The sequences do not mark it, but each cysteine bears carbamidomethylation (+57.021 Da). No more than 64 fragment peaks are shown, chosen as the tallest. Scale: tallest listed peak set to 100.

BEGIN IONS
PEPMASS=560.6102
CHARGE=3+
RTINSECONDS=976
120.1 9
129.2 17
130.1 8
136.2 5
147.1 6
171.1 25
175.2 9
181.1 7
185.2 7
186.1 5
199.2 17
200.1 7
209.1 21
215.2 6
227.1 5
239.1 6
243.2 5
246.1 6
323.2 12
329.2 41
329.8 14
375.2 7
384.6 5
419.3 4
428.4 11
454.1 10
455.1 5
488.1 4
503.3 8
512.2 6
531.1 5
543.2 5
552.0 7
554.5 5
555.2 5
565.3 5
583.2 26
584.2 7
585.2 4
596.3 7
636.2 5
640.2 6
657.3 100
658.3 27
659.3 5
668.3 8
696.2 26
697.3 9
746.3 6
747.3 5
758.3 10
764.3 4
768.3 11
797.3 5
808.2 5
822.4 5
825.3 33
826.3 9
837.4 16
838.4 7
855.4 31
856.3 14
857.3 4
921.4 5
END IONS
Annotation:
mz,ion
175.2,y1
503.3,y4
657.3,y6
329.2,y6^2
758.3,y7
855.4,y8
428.4,y8^2
209.1,b2
323.2,b3
454.1,b4
583.2,b5
696.2,b6
825.3,b7
512.2,b9^2
543.2,y5-17
181.1,a2
668.3,a6
584.2,b5 M+1
658.3,y6 M+1
697.3,b6 M+1
826.3,b7 M+1
856.3,y8 M+1
Best match: AHNMELEPTPGNTLR (0.99)
Theoretical neutral mass: 1678.8097 Da; Mass error: -0.6 ppm; Backbone bonds with an ion: 10 of 14; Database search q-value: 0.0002

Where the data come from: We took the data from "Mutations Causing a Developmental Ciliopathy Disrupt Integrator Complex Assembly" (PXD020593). Species listed for the study: Drosophila melanogaster and Homo sapiens. The study identifies INTS13 germline variants in families with an oral-facial-digital ciliopathy and tests how they affect Integrator complex assembly. These runs are affinity pull-downs from nuclear extracts of S2 cells expressing tagged wild-type INTS13, the two patient-derived INTS13 variants, or INTS15, compared with control pull-downs, to identify co-purifying Integrator subunits. The enzyme used for digestion was trypsin. Instrument | Orbitrap Fusion. Fragments were measured at unit resolution, so match them within 0.5 m/z.